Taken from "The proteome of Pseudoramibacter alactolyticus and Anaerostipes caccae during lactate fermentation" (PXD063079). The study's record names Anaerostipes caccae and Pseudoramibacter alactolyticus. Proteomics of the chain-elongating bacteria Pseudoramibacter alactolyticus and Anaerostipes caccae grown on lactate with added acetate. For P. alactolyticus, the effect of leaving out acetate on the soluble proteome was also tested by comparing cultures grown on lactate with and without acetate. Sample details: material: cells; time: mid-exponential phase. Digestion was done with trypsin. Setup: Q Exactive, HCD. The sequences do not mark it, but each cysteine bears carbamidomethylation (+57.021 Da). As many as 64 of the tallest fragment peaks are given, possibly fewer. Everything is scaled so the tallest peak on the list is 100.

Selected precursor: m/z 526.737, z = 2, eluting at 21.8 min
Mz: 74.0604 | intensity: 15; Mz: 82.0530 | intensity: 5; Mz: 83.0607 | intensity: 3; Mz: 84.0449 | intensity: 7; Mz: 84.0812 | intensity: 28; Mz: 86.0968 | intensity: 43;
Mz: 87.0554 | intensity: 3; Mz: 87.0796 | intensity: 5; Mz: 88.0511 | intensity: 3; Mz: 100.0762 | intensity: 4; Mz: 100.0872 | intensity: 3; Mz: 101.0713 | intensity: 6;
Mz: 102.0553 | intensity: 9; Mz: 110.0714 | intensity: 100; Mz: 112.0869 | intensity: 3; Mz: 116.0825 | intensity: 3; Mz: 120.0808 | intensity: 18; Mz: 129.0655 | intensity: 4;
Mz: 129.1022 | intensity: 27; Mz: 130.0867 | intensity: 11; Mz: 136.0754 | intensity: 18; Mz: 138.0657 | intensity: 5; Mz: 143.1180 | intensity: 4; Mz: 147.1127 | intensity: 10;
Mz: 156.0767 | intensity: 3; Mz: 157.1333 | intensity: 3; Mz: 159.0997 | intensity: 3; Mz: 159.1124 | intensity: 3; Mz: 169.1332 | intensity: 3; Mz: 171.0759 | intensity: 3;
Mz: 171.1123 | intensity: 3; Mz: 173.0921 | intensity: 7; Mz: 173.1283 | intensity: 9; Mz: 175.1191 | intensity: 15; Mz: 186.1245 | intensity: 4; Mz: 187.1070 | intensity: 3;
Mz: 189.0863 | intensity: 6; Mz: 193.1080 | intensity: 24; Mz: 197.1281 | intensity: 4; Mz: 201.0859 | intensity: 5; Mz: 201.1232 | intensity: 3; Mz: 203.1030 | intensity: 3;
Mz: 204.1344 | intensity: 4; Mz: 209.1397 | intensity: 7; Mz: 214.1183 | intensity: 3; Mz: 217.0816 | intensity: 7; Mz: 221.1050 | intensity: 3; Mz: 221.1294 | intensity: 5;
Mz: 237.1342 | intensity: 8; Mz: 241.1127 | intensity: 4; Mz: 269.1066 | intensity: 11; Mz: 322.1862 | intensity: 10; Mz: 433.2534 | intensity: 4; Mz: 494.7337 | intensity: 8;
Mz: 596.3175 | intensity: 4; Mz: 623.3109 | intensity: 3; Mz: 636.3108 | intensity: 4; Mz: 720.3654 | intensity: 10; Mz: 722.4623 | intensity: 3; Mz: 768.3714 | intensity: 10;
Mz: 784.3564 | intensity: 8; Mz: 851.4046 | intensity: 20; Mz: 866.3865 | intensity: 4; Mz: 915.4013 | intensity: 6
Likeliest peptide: HMSVM[+15.9949]EFR, 90%
Modifications: oxidation on M5
Monoisotopic mass: 1051.4579 Da
Species: Pseudoramibacter alactolyticus
Annotated peaks:
110.0714	immonium H
851.4046	y7-CH4SO
120.0808	immonium F
175.1191	y1
269.1066	b2
322.1862	y2
720.3654	y6-CH4SO
102.0553	immonium E
494.7337	precursor-CH4SO^2+
784.3564	y6
84.0449	immonium E-H2O
915.4013	y7
241.1127	a2
112.0869	immonium R-NH3